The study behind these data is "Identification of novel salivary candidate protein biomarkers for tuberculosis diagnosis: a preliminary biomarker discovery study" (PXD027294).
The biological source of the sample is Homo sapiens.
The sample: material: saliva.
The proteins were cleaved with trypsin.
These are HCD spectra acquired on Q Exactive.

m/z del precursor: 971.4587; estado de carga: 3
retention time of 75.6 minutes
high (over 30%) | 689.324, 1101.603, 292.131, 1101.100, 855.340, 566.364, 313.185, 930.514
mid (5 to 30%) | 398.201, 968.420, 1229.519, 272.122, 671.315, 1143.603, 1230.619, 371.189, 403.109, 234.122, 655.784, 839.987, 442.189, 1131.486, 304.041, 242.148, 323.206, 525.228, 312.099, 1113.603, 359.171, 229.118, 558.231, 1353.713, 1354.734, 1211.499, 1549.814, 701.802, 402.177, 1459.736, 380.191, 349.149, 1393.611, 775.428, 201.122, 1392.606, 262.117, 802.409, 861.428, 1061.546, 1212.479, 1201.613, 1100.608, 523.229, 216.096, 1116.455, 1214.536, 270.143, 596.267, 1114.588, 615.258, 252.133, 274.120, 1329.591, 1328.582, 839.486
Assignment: NFPPSQDASGDLYTTSSQLTLPATQC(cam)L
Conf.: 90%
Formula: C125H194N32O46S
Calculated mass: 2911.3546 Da
Cleavages seen: 9 of 26
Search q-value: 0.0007
Protein's organism: Homo sapiens
Neutral mass: 2911.354 Da
Peptide ends: one end was not made by the enzyme
Annotated peaks: 216.096 (int(ASG)), 234.122 (a2), 252.133 (int(PAT-H2O)), 262.117 (b2), 270.143 (int(PAT)), 274.120 (y2-H2O), 292.131 (y2), 359.171 (b3), 398.201 (int(PATQ)), 402.177 (y3-H2O), 525.228 (int(PPSQD)), 558.231 (int(PATQC(cam))), 596.267 (int(PPSQDA)), 671.315 (b6), 689.324 (y6), 802.409 (y7), 1116.455 (b11), 1229.519 (b12), 1392.606 (b13), 1393.611 (b13 iso1)